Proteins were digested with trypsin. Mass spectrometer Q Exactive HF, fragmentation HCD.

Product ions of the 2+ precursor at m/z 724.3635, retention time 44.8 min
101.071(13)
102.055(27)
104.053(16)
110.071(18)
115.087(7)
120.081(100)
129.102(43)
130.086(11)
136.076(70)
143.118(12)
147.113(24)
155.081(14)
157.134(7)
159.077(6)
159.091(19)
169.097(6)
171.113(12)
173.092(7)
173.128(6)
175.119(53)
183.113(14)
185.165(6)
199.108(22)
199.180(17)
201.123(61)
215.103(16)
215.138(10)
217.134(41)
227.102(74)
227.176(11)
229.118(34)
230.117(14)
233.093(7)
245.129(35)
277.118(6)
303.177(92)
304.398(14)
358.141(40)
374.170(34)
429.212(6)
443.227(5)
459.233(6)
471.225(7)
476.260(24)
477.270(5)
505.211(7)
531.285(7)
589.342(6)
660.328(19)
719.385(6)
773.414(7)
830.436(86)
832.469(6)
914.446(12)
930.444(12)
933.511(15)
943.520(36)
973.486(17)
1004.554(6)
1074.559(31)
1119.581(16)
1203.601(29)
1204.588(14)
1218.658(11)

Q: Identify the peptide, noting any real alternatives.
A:
1. FPEMIGIELDQR | 99%

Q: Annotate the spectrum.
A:
  175.119 y1+
  303.177 y2+
  531.285 y4+
  660.328 y5+
  773.414 y6+
  830.436 y7+
  943.520 y8+
  1074.559 y9+
  1203.601 y10+
  245.129 b2+
  374.170 b3+
  505.211 b4+
  217.134 a2+
  143.118 internal-IG-CO
  171.113 internal-IG
  199.108 internal-PE-CO
  201.123 internal-LD-CO
  227.102 internal-PE
  229.118 internal-LD
  358.141 internal-PEM
  471.225 internal-PEMI
  101.071 immonium Q
  102.055 immonium E
  104.053 immonium M
  120.081 immonium F

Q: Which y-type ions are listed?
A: y1, y2, y4, y5, y6, y7, y8, y9 and y10.

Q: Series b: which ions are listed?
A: b2, b3 and b4.

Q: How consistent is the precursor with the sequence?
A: Since the calculated m/z is 724.3661, the error works out to -3.6 ppm.

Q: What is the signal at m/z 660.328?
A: For m/z 660.328, the assignment is y5+: the last 5 residues (ELDQR), charge 1+.